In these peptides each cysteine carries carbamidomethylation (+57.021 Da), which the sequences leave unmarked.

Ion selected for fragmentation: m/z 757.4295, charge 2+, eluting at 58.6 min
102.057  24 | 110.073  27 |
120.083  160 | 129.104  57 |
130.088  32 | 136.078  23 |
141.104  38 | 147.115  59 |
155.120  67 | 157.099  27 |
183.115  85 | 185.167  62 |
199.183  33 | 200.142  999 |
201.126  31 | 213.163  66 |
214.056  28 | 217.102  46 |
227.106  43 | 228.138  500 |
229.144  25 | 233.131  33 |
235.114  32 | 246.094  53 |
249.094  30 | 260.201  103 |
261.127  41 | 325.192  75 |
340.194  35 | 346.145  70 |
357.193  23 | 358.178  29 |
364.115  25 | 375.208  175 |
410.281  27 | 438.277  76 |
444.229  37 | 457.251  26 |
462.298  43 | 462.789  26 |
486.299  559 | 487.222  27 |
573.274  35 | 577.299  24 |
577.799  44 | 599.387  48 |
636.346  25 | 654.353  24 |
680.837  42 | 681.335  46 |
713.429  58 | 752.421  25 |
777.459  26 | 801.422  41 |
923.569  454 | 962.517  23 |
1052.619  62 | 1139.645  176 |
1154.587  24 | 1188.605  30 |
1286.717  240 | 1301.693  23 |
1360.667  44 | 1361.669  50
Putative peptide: NIFSEPLNIPEIK [high, 99%]
Mods: none
Elemental formula: C70H112N16O21
Calculated monoisotopic mass: 1512.8188 Da
Share of listed intensity explained: 74%
Explained peaks: imm E (102.057) | imm F (120.083) | y1-H2O (129.104) | y1-NH3 (130.088) | y1 (147.115) | a2 (200.142) | int(EP) (227.106) | b2 (228.138) | b2 M+1 (229.144) | y2 (260.201) | int(PLN) (325.192) | int(EPL) (340.194) | b3-H2O (357.193) | b3-NH3 (358.178) | b3 (375.208) | int(PLNI) (438.277) | b4-H2O (444.229) | y4 (486.299) | b5-H2O (573.274) | y5 (599.387) | y6 (713.429) | b7 (801.422) | y8 (923.569) | y9 (1052.619) | y10 (1139.645) | y11 (1286.717)

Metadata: Experimental condition: material: bacterial cells; medium: meat simulation medium; time: exponential growth phase. The digest was prepared with trypsin. Instrument and fragmentation method: Q Exactive HF-X, HCD.